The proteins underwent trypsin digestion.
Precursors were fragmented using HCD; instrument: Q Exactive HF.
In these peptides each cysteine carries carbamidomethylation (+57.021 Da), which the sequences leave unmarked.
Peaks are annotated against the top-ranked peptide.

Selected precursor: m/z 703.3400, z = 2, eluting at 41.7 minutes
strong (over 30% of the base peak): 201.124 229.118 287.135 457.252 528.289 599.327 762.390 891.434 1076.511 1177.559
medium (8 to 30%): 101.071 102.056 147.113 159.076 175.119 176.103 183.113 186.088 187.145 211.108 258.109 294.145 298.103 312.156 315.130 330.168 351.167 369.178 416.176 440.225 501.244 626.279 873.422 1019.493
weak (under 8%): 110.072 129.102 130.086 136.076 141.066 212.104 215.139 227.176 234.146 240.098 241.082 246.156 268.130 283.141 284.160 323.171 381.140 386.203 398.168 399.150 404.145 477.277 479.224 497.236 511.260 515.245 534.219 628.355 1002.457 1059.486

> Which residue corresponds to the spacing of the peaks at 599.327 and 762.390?
That is a gap of 163.063, so it matches tyrosine (Y) (residue mass 163.063).

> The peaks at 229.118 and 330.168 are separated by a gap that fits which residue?
The gap comes to 101.050. The residue that fits is threonine (T), residue mass 101.048.

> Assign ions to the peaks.
101.071 -> Q immonium; 102.056 -> a1; 136.076 -> Y immonium; 141.066 -> internal-TG-H2O; 159.076 -> internal-TG; 175.119 -> y1; 186.088 -> internal-GQ; 201.124 -> a2; 211.108 -> b2-H2O; 212.104 -> internal-PN; 229.118 -> b2; 240.098 -> internal-QE-H2O; 246.156 -> y2; 258.109 -> internal-QE; 283.141 -> internal-APN; 287.135 -> internal-TGQ; 312.156 -> b3-H2O; 315.130 -> internal-GQE; 330.168 -> b3; 369.178 -> b4-H2O; 386.203 -> internal-VTGQ; 416.176 -> internal-TGQE; 440.225 -> y4-NH3; 457.252 -> y4; 497.236 -> b5-H2O; 501.244 -> y9-H2O++; 511.260 -> y5-NH3; 515.245 -> b5; 528.289 -> y5; 599.327 -> y6; 626.279 -> b6-H2O; 762.390 -> y7; 873.422 -> y8-H2O; 891.434 -> y8; 1002.457 -> y9-NH3; 1019.493 -> y9; 1059.486 -> y10-NH3; 1076.511 -> y10; 1177.559 -> y11

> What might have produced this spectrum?
EVTGQEYAAPNAR (confidence 99%)

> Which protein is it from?
proline--tRNA ligase (pars-1, Q22620, Caenorhabditis elegans), residues 48 to 60.

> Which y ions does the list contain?
y1, y2, y4, y5, y6, y7, y8, y9, y10 and y11.